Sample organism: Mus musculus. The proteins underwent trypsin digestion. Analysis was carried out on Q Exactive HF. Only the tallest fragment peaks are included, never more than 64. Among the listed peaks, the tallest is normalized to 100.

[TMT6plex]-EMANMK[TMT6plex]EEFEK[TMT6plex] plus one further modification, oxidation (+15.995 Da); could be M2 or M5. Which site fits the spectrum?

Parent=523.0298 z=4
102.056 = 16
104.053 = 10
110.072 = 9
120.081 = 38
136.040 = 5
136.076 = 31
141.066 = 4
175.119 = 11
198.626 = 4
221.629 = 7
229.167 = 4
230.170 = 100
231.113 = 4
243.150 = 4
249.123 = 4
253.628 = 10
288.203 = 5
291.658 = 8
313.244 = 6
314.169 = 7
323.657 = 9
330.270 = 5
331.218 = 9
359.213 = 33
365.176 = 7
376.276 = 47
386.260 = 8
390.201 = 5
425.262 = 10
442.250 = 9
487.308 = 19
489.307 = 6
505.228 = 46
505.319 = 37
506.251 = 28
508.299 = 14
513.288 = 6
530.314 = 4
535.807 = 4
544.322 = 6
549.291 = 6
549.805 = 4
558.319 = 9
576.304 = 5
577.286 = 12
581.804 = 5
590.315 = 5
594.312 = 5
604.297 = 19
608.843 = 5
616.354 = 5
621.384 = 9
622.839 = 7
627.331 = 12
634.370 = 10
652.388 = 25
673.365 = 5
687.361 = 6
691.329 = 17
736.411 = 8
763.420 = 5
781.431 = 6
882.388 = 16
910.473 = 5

b2 at 506.251, b3 at 577.286 and b4 at 691.329 will fit M2 but will not fit M5. The site is M2, and the peptide is written [TMT6plex]-EM[Oxidation]ANMK[TMT6plex]EEFEK[TMT6plex].

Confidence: very high, 99%
Peak assignments: whole tag 230.17, y1 376.28, imm. F 120.08, y2 505.32, b1 359.21, b2 506.25, y3 652.39, y2-H2O 487.31, b4 691.33, imm. E 102.06, b3 577.29, b4-CH4SO 627.33, imm. M 104.05, y6 2+ 634.37, b2-CH4SO 442.25, a1 331.22, y4 781.43, a3 549.29, b3-CH4SO 513.29, b6 2+ 590.32, y4-H2O 763.42, internal-K[TMT6plex]EE 616.35, y5 910.47, b6-NH3 2+ 581.80